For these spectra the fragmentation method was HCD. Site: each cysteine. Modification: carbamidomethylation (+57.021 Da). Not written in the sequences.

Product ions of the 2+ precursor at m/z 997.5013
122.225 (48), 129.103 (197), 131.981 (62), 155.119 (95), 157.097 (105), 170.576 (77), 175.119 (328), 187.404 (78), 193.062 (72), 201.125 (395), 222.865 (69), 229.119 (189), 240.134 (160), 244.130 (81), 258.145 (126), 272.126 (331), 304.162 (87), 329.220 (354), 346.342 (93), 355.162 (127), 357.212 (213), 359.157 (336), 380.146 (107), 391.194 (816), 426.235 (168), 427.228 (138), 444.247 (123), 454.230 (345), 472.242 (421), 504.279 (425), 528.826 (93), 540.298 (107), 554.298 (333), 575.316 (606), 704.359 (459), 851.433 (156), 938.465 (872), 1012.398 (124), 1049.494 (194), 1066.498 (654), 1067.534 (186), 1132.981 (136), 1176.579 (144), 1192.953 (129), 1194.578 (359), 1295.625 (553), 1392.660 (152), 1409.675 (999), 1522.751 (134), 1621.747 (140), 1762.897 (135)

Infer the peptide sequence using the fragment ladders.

Neutral precursor mass: 1992.988 Da, from m/z 997.5013 at charge 2+.

From a start of water plus a proton (19.018), the y ions read from the C-terminal end:
y1 175.119: +156.101 = R
y2 304.162: +129.043 = E
y3 391.194: +87.032 = S
y4 504.279: +113.085 = L/I
y5 575.316: +71.037 = A
y6 704.359: +129.043 = E
y7 851.433: +147.074 = F
y8 938.465: +87.032 = S
y10 1194.578: +256.113 = maybe Q + Q
y11 1295.625: +101.047 = T
y12 1409.675: +114.050 = N
y13 1522.751: +113.076 = L/I
MH+ exceeds the last y ion by 471.24, corresponding to a gap (residues unknown)

b series, read from the N-terminus, starting from a proton (1.007):
b2 201.125: +200.118 = a gap (could be L/I + S, or T + V, in either order)
b3 258.145: +57.020 = G
b4 357.212: +99.067 = V
b5 472.242: +115.030 = D

Combined: [200.118]GVDLNT[256.113]SFEALSER. These steps give only the mass of each gap. Any L could be I.

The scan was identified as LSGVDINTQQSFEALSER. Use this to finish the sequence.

LS weighs 200.116, for the gap of 200.118.
QQ weighs 256.117, for the gap of 256.113.
Its calculated mass is 1992.975 Da, and the precursor gives 1992.988.

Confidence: confident
Peak labels:
175.119: y1 +R
304.162: y2 +E
391.194: y3 +S
504.279: y4 +L
575.316: y5 +A
704.359: y6 +E
851.433: y7 +F
938.465: y8 +S
1194.578: y10 +QQ
1295.625: y11 +T
1409.675: y12 +N
1522.751: y13 +I
201.125: b2 +LS
258.145: b3 +G
357.212: b4 +V
472.242: b5 +D
1049.494: y9-NH3
240.134: b3-H2O
454.230: b5-H2O
329.220: a4
444.247: a5
129.103: internal GV-CO
157.097: internal GV
229.119: internal DI
244.130: internal SGV
272.126: internal GVD
359.157: internal SGVD